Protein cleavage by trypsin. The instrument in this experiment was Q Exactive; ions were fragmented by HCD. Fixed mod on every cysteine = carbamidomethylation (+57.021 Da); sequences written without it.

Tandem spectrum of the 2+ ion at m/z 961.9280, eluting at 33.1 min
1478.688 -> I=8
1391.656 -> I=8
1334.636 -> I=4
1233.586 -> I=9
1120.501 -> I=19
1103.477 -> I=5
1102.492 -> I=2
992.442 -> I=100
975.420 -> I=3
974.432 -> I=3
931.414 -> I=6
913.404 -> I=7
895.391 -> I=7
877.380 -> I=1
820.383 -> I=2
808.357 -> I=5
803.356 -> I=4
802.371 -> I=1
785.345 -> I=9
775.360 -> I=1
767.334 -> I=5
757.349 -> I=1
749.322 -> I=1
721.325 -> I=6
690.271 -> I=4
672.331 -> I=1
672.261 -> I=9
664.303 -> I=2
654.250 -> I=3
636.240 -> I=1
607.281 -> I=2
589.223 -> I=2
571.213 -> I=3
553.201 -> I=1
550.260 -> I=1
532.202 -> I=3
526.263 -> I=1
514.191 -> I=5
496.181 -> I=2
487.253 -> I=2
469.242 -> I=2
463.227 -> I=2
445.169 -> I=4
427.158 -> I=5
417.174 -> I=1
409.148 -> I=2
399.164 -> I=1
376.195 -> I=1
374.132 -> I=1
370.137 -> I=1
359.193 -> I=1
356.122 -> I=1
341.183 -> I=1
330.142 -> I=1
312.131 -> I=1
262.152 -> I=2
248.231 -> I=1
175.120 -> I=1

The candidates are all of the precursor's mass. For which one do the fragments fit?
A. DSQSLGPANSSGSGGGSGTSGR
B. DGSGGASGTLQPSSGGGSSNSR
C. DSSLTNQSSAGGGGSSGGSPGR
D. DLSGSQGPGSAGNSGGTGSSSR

Answer: B (DGSGGASGTLQPSSGGGSSNSR).

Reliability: 99%
Fragment matches:
175.120,y1
262.152,y2
356.122,b5-H2O
359.193,int(SGTL)
374.132,b5
376.195,y3
417.174,a6
427.158,b6-H2O
445.169,b6
463.227,y4
514.191,b7-H2O
532.202,b7
550.260,y5
571.213,b8-H2O
589.223,b8
607.281,y6
664.303,y7
672.261,b9-H2O
690.271,b9
721.325,y8
775.360,y17(2+)
785.345,b10-H2O
803.356,b10
808.357,y9
877.380,y10-H2O
895.391,y10
913.404,b11-H2O
931.414,b11
974.432,y11-H2O
975.420,y11-NH3
992.442,y11
1102.492,y12-H2O
1103.477,y12-NH3
1120.501,y12
1233.586,y13
1334.636,y14
1391.656,y15
1478.688,y16